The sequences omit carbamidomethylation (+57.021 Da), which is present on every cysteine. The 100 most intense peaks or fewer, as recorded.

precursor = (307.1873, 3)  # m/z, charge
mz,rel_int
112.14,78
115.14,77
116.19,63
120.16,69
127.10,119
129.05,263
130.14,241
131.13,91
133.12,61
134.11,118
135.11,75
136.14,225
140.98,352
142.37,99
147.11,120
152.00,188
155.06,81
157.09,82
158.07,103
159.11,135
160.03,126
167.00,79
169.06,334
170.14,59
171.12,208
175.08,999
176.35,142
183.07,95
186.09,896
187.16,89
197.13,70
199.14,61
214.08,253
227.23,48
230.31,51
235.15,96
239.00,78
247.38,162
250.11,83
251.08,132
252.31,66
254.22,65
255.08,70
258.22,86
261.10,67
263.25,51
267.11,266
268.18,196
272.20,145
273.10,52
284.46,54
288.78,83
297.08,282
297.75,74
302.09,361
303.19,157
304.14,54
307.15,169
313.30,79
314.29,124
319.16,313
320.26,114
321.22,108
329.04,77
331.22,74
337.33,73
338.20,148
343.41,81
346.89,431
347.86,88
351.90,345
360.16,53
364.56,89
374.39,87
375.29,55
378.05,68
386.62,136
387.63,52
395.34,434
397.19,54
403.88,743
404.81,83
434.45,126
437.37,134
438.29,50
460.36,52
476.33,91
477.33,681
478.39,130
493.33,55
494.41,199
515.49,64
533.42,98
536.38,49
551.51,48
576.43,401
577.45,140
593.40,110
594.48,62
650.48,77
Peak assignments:
* 175.08 = y1+ +R
* 331.22 = y2+ +R
* 494.41 = y3+ +Y
* 593.40 = y4+ +V
* 297.08 = y4++
* 346.89 = y5++ +V
* 403.88 = y6++ +N
* 136.14 = immonium Y
Plausible peptides: {"INVVYRR": "confident, 99%"}
Molecular formula: C41H70N14O10
Matched intensity: 20%
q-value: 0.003
Source protein: Ribosome hibernation promoting factor (raiA, A0A1S1P060)
Measured neutral mass: 918.540 Da

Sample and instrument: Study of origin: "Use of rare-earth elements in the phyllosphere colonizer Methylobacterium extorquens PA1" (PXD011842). The origin of the sample is Methylorubrum extorquens PA1. Conditions of this sample: strain: PA1; material: bacterial cells. Cleaved with trypsin. Fragmentation by HCD; spectra measured on Orbitrap Fusion. Low-resolution MS/MS; allow 0.5 m/z on fragment masses.